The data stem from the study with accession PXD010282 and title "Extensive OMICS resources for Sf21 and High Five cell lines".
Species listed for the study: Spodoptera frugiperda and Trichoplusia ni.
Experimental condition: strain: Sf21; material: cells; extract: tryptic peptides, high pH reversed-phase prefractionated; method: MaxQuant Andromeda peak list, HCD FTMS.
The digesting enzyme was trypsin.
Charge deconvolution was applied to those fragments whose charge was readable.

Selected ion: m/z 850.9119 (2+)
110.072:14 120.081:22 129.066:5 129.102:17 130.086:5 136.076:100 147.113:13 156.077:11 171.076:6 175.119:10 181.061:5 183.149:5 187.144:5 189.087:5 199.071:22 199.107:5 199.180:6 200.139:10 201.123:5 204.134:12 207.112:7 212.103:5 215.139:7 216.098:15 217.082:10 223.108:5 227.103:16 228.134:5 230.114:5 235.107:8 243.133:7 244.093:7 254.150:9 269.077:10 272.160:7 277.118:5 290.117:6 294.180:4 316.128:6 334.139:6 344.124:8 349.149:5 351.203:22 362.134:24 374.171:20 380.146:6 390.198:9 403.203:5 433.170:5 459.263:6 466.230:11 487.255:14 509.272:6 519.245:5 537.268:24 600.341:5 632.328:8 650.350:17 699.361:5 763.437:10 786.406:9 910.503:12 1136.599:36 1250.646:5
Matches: {"ESYANPEFLIADFGK": "very strong"}
PTMs: none
Molecular formula: C79H113N17O25
Calculated monoisotopic mass: 1699.8094 Da
Matched intensity: 67%
Bond coverage: 12 of 14
Stretches of unproven order: E1-S2, P6-E7
Peak identities: y1 +K 147.113 | y2 +G 204.134 | y3 +F 351.203 | y4 +D 466.230 | y5 +A 537.268 | y6 +I 650.350 | y7 +L 763.437 | y8 +F 910.503 | y10 +PE 1136.599 | y11 +N 1250.646 | b2 +ES 217.082 | b3 +Y 380.146 | y1-H2O 129.102 | y1-NH3 130.086 | b2-H2O 199.071 | b3-H2O 362.134 | b4-H2O 433.170 | a2 189.087 | internal PE-CO 199.107 | internal YA-CO 207.112 | internal NP 212.103 | internal PE 227.103 | internal YA 235.107 | internal EF 277.118 | internal ADF 334.139 | internal YAN 349.149 | internal PEF 374.171 | internal PEFL 487.255 | internal PEFLI 600.341 | imm. F 120.081 | imm. Y 136.076